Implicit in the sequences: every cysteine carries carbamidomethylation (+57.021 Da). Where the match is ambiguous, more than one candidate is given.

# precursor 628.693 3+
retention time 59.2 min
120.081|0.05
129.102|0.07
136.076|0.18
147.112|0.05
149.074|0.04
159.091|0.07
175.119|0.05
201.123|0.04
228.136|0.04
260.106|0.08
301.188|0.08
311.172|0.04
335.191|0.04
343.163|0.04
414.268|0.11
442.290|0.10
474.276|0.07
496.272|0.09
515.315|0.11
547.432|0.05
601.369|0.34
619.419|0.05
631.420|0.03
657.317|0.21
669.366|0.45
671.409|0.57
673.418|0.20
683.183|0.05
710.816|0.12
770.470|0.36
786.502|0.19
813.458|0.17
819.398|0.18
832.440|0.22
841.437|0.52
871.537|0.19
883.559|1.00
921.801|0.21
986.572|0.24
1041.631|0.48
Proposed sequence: MQAGVDKLATVVGVTIGPK
Match probability: 90%
Modified residues: none | Elemental formula: C83H146N22O25S | Monoisotopic mass: 1883.0550 Da | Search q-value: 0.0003 | Measured neutral mass: 1883.057 Da | Order not shown by the fragments: M1-Q2, A3-L8, A9-V11, G13-V14, G17-P18
Annotation: 147.11: y1 | 301.19: y3 | 414.27: y4 | 515.32: y5 | 671.41: y7 | 770.47: y8 | 1041.63: y11 | 260.11: b2 | 129.10: y1-H2O | 228.14: internal-AGV | 343.16: internal-AGVD

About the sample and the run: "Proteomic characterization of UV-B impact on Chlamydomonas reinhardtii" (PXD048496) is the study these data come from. organism=Chlamydomonas reinhardtii. Peptides were produced with trypsin as the protease. Data were collected on Q Exactive HF.